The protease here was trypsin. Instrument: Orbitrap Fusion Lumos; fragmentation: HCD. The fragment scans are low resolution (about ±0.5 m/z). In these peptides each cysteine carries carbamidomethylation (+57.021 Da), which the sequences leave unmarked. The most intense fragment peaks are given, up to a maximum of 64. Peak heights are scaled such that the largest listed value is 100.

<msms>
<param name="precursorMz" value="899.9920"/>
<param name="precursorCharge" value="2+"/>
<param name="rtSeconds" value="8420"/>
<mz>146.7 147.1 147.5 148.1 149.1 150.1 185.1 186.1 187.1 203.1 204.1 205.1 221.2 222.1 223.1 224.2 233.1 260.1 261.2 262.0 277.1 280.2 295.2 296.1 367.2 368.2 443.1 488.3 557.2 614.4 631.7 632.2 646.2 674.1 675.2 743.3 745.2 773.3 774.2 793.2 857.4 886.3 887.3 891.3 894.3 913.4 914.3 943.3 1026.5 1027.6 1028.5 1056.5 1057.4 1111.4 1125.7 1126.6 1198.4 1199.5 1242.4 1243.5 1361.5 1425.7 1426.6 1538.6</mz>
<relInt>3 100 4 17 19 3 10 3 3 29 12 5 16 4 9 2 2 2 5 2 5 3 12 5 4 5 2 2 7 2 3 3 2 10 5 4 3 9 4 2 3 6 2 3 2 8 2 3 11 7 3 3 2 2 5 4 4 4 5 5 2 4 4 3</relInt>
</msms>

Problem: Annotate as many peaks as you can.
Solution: 147.1 (y1) | 260.1 (y2) | 557.2 (y5) | 743.3 (y7) | 913.4 (y9) | 1026.5 (y10) | 1125.7 (y11) | 631.7 (y12++) | 1425.7 (y13) | 674.1 (b5) | 773.3 (b6) | 886.3 (b7) | 943.3 (b8) | 1056.5 (b9) | 1242.4 (b11) | 443.1 (y4-NH3) | 646.2 (a5) | 745.2 (a6) | 675.2 (b5 iso1) | 774.2 (b6 iso1) | 887.3 (b7 iso1) | 914.3 (y9 iso1) | 1027.6 (y10 iso1) | 1057.4 (b9 iso1) | 1126.6 (y11 iso1) | 1243.5 (b11 iso1) | 1426.6 (y13 iso1)

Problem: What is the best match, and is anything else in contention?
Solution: [Gln->pyro-Glu]-QVYYHVLGLGEPLSLK (prob. 99%)

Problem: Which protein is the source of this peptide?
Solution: Nurim (Nrm, Q8VC65), residues 169 to 184.

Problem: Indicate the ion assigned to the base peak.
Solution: m/z 147.1: y1, the last residue (K), charge 1+.